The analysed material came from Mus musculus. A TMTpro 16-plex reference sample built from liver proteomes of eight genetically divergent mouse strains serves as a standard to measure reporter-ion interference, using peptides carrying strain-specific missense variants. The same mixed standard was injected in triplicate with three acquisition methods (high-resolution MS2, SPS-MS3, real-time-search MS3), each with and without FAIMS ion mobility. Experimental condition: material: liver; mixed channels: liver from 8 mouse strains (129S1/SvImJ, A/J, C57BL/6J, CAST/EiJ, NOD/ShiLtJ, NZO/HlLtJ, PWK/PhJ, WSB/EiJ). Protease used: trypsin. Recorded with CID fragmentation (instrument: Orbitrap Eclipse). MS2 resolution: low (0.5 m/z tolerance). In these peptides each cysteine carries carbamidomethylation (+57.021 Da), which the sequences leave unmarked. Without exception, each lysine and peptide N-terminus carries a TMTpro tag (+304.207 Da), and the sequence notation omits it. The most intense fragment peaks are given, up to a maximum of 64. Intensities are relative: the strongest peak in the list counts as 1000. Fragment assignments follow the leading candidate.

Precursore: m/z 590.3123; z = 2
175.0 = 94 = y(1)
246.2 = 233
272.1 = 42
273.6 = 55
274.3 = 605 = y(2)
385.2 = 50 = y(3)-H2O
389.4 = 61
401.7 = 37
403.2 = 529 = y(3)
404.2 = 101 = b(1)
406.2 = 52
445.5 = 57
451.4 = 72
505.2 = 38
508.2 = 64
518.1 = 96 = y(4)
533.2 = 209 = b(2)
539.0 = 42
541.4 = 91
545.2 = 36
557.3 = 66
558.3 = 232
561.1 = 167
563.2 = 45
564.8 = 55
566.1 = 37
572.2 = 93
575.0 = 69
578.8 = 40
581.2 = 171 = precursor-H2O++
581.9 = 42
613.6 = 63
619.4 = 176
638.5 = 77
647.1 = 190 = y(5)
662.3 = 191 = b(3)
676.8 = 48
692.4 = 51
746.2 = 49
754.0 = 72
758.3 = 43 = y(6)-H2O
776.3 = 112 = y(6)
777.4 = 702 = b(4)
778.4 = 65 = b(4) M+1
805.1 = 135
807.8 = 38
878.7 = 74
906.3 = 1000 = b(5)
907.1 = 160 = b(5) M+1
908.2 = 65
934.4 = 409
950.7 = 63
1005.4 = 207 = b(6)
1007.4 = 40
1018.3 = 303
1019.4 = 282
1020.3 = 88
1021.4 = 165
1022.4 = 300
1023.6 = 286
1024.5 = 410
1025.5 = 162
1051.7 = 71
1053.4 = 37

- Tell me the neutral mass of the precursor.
  1178.610 Da, found by subtracting 1.00728 from the m/z and multiplying the difference by 2.

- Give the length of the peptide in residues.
  A total of 7 residues.

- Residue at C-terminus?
  Arginine, R.

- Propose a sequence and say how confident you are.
  VEEDEVR
Confidence: very strong

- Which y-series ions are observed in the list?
  y1, y2, y3, y4, y5 and y6.